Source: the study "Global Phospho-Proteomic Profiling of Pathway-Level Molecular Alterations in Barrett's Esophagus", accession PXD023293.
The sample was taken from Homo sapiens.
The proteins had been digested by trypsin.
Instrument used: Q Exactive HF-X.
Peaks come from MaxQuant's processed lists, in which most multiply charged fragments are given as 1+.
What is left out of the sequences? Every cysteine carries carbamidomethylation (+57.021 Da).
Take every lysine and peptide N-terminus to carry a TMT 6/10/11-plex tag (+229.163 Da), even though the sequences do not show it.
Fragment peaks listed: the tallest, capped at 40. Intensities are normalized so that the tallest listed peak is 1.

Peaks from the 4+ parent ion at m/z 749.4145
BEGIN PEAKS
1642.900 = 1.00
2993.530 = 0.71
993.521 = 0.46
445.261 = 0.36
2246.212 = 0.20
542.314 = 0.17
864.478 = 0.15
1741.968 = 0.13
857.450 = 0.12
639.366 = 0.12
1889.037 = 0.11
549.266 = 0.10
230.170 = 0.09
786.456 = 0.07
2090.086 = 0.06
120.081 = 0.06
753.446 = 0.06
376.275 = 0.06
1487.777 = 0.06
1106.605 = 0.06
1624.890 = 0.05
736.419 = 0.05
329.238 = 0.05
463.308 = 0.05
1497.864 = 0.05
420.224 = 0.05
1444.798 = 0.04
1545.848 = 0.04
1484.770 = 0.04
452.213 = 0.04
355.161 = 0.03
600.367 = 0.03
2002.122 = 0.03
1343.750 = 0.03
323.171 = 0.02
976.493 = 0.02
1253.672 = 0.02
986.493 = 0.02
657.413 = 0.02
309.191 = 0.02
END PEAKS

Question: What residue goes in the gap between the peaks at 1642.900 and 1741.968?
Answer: The gap amounts to 99.068; the matching residue is valine (V) at residue mass 99.068.

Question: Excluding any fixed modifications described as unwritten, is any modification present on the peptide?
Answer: The answer is no.

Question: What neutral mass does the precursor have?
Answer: A neutral mass of 2993.629 Da follows from (m/z − 1.00728) × 4.

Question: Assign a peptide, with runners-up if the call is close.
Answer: SQPPPQEIFVPTTKEPCHSK [almost certain, 99%]

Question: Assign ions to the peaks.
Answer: [(120.081, "Imm-F"), (230.170, "whole tag"), (323.171, "QPP internal"), (355.161, "PQE internal"), (376.275, "y1"), (420.224, "y5-H2O(2+)"), (445.261, "b2"), (452.213, "PPQE internal"), (463.308, "y2"), (542.314, "b3"), (549.266, "PPPQE internal"), (600.367, "y3"), (639.366, "b4"), (657.413, "PTTK internal"), (736.419, "b5"), (786.456, "PTTKE internal"), (857.450, "y5"), (864.478, "b6"), (976.493, "b7-NH3"), (986.493, "y6"), (993.521, "b7"), (1106.605, "b8"), (1253.672, "b9"), (1343.750, "y7"), (1444.798, "y8"), (1545.848, "y9"), (1624.890, "y10-H2O"), (1642.900, "y10"), (1741.968, "y11"), (1889.037, "y12"), (2002.122, "y13")]

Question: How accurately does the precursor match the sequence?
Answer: Error +1.2 ppm vs. calculated m/z 749.4136.

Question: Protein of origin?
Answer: Small proline-rich protein 3 (SPRR3, Q9UBC9), residues 25 to 44.

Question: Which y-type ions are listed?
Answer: y1, y2, y3, y5, y6, y7, y8, y9, y10, y11, y12 and y13.